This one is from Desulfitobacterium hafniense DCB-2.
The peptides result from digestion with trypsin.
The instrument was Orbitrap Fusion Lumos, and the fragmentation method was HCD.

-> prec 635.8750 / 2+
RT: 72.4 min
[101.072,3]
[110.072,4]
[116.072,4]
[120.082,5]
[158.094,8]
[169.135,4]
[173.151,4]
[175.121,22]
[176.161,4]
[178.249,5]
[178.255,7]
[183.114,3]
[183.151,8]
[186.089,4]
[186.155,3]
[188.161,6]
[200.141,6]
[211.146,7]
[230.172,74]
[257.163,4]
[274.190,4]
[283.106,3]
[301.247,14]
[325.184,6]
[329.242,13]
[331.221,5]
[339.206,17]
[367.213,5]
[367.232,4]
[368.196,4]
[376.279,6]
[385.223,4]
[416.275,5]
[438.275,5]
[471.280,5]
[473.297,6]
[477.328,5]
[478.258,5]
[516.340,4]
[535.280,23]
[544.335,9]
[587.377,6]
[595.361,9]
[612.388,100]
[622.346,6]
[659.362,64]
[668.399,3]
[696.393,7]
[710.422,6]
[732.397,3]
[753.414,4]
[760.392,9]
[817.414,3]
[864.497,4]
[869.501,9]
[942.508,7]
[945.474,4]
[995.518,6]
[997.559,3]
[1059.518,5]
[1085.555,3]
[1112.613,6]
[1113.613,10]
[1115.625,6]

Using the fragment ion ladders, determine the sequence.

Since the precursor at m/z 635.8750 has charge 2+, its neutral mass is 1269.735 Da.

y series, read from the C-terminus, starting from water plus a proton (19.018):
y1 175.121: +156.103 = R
y2 274.190: +99.069 = V
y? 612.388: +338.198 = residues left unassigned
y? 942.508: +330.120 = residues left unassigned
Between the last y ion and the whole peptide (MH+): 328.23 = V with the terminal +229.16

b ladder as read from the N-terminus, with a proton (1.007) as the base:
b1 329.242: +328.235 = V with the terminal +229.16
b2 416.275: +87.033 = S
b3 473.297: +57.022 = G
b4 544.335: +71.038 = A
b5 659.362: +115.027 = D
b7 869.501: +210.139 = a gap (could be L/I + P, in either order)
b8 997.559: +128.058 = Q
From: last b ion; to: whole peptide (MH+ - H2O); difference: 255.17 = a gap (could be R + V, in either order)

Putting the steps together: (tmt)-VSGAD[210.139]QVR. This is not a full sequence.

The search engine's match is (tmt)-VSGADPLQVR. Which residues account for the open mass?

- PL: calculated 210.137, observed 210.139
Total: 1269.724 Da calculated, 1269.735 Da from the precursor.

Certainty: 99%
What each peak is:
101.07	Imm-Q
158.09	y1-NH3
175.12	y1
183.15	internal PL-CO
211.15	internal PL
230.17	tag ion
257.16	y2-NH3
274.19	y2
301.25	a1
329.24	b1
339.21	internal PLQ
385.22	y3-NH3
416.28	b2
438.28	internal PLQV
473.30	b3
516.34	a4
544.34	b4
595.36	y5-NH3
612.39	y5
659.36	b5
869.50	b7
942.51	y9
997.56	b8